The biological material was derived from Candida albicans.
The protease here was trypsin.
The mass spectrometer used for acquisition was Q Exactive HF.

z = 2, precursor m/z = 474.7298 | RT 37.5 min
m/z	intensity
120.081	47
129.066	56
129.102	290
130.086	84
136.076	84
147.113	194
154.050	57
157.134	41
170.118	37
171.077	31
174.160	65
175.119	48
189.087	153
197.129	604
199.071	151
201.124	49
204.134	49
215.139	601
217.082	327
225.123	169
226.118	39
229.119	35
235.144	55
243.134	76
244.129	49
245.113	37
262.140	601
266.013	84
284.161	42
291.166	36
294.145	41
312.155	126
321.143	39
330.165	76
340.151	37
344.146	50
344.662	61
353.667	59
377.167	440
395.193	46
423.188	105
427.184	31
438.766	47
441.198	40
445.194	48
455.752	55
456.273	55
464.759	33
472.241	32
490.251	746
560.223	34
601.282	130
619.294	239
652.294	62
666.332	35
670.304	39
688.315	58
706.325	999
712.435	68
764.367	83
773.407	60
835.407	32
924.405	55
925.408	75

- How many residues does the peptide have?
  The peptide is 8 residues long.

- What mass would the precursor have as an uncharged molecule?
  A neutral mass of 947.445 Da follows from (m/z − 1.00728) × 2.

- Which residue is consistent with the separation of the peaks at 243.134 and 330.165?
  The separation is 87.031, consistent with serine (S) at residue mass 87.032.

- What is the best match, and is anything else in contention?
  ELSELDDK (prob. 99%)

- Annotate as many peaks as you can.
  706.325 y6, 490.251 y4, 215.139 a2, 262.140 y2, 377.167 y3, 217.082 int. SE, 129.102 y1-H2O, 619.294 y5, 147.113 y1, 225.123 b2-H2O, 189.087 int. SE-CO, 199.071 int. SE-H2O, 601.282 y5-H2O, 312.155 b3-H2O, 130.086 y1-NH3, 330.165 b3, 243.134 b2, 344.662 y6-H2O++, 353.667 y6++, 688.315 y6-H2O, 344.146 int. LDD, 201.124 int. LS, 244.129 y2-H2O, 445.194 int. SELD, 441.198 b4-H2O, 245.113 y2-NH3, 229.119 int. LD, 472.241 y4-H2O